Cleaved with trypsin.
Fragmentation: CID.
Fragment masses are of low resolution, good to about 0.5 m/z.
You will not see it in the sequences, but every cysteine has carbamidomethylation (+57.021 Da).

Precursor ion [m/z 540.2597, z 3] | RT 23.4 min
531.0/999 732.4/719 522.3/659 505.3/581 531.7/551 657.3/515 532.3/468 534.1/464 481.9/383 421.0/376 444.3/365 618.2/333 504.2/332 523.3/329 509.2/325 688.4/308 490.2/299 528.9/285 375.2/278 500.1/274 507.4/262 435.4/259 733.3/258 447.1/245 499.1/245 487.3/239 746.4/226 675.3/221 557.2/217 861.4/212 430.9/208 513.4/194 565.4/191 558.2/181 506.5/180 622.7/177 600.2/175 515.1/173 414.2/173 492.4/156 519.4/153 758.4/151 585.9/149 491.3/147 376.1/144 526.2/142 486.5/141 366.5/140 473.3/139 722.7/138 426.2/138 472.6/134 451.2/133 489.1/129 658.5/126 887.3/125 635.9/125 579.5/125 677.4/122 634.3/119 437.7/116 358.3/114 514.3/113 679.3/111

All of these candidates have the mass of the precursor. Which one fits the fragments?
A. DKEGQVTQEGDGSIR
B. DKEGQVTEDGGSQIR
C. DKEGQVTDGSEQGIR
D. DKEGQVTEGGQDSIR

The answer is D. Matched fragment ions of the b and y series: 12 for A, 13 for B, 12 for C and 20 for D.

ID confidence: firm
Assignments: y3 at 375.2; b8++ at 444.3; y9++ at 481.9; y4 at 490.2; y10++ at 531.7; b11++ at 565.4; y5 at 618.2; b12++ at 622.7; b6 at 657.3; b6 iso1 at 658.5; y6 at 675.3; y13++ at 688.4; b14++ at 722.7; y7 at 732.4; y7 iso1 at 733.3; b7 at 758.4; y8 at 861.4